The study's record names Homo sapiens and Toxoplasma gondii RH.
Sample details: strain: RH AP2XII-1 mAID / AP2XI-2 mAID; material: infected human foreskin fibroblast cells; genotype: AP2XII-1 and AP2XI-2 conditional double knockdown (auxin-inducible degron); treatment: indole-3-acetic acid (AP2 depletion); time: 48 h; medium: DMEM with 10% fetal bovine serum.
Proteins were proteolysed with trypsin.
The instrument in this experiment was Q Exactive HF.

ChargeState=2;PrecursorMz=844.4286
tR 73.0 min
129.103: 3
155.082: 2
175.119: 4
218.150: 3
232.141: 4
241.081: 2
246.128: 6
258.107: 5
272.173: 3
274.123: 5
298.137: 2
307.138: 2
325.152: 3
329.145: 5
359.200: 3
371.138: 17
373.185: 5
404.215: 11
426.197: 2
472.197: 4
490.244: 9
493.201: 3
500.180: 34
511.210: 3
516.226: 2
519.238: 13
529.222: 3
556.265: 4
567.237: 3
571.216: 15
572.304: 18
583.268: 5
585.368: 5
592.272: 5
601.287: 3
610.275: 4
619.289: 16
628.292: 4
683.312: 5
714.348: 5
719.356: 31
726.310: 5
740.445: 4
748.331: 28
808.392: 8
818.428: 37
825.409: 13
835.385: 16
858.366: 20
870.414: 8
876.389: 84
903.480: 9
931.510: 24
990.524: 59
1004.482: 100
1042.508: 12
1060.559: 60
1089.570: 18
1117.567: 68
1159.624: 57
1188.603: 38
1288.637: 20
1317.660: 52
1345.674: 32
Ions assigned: 218.15 y(2) +AK, 404.22 y(4) +GE, 519.24 y(5) +D, 719.36 y(7) +TV, 818.43 y(8) +V, 931.51 y(9) +I, 1060.56 y(10) +E, 1159.62 y(11) +V, 1345.67 y(13) +GE, 155.08 b(2) +GP, 529.22 b(6), 628.29 b(7) +V, 870.41 b(9) +EI, 129.10 y(1)-H2O, 601.29 y(6)-NH3, 325.15 b(4)-H2O, 511.21 b(6)-H2O, 610.28 b(7)-H2O, 258.11 internal GEA
Suggested sequence: GPSTGEVEIVTVDGEAK 0.99
Chemical formula: C71H118N18O29 | Calculated monoisotopic mass: 1686.8312 Da | Explained intensity: 29% | Protein: Cysteine repeat modular protein B (TGRH88_015880, A0A7J6KC99) | Protein's organism: Toxoplasma gondii | Measured neutral mass: 1686.843 Da | Order not fixed by the main ion series: G1-P2, S3-T4, G5-E6, T11-V12, G14-E15, A16-K17